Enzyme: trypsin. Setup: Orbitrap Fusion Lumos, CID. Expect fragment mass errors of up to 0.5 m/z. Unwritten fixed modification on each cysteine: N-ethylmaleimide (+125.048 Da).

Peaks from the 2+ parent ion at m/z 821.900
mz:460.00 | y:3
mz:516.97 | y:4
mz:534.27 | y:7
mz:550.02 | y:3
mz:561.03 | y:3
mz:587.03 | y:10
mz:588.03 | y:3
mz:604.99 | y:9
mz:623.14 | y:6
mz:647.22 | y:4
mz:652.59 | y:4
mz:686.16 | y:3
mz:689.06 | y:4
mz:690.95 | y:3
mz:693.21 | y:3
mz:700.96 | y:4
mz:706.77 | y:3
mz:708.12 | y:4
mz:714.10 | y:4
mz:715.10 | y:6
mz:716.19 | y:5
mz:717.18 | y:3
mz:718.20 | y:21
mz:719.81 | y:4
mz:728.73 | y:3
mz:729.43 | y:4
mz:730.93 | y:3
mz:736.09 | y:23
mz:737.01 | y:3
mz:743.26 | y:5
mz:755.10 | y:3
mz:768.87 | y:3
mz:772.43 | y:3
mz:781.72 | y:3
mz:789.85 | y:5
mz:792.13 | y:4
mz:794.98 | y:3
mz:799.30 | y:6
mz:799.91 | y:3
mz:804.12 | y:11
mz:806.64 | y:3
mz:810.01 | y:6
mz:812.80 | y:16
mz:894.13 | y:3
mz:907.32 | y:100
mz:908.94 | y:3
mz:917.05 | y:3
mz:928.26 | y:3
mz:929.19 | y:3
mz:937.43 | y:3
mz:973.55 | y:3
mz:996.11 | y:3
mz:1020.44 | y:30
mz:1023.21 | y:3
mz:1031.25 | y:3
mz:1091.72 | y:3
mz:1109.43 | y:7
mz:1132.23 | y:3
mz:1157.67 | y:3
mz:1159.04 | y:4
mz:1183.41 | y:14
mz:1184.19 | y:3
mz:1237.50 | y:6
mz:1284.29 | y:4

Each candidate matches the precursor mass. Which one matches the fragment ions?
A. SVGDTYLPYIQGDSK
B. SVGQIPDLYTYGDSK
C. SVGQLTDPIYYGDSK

SVGDTYLPYIQGDSK, candidate A. b and y ions with a match: 14 for A, 4 for B and 3 for C.

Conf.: 99%
Annotation:
  534.27 y5
  647.22 y6
  907.32 y8
  1020.44 y9
  1183.41 y10
  460.00 b5
  623.14 b6
  736.09 b7
  1109.43 b10
  1237.50 b11
  604.99 b6-H2O
  718.20 b7-H2O
  812.80 precursor-H2O^2+
  737.01 b7 isotope